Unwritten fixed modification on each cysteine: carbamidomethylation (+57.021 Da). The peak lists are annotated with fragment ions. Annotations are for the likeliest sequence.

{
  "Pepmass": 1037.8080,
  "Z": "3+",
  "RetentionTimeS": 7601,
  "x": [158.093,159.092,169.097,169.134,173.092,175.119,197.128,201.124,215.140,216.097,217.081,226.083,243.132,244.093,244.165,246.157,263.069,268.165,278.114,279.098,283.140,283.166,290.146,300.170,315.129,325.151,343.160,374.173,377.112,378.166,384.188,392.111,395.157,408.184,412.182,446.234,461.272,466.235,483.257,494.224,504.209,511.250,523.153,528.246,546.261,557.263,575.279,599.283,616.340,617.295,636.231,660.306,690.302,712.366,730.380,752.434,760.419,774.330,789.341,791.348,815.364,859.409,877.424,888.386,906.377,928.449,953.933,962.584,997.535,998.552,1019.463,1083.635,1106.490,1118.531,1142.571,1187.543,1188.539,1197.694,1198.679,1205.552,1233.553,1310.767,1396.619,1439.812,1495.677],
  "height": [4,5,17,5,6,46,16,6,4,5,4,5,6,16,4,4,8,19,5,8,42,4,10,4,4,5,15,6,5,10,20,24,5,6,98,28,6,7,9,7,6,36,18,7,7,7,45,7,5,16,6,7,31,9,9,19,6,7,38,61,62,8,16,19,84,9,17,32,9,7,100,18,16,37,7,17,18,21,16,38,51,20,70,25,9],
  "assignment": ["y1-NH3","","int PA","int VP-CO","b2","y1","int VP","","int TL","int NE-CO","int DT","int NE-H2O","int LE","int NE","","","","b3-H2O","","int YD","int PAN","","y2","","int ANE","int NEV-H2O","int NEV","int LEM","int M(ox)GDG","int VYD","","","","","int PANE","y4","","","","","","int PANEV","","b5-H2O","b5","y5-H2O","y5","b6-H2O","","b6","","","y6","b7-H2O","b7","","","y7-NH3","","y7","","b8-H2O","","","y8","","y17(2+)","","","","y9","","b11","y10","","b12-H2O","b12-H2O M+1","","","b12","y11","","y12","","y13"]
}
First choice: ATLEMALM(ox)GDGVPANEVYDVLDTDEGVDR
Assignment confidence: high, 99%
Monoisotopic mass: 3110.4060 Da
Explained intensity: 69%
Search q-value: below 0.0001
From protein: Polyamine ABC trasnporter, periplasmic polyamine-binding protein (SPO3473, Q5LMT9)
Residues the ladder does not order: A1-T2, L3-M5, M8-G11, P13-E16, G26-V27

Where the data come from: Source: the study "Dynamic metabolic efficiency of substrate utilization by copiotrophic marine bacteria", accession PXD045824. Species in the dataset: Alteromonas macleodii and Ruegeria pomeroyi DSS-3. Protease used: trypsin. What were the spectra measured on? Orbitrap Fusion.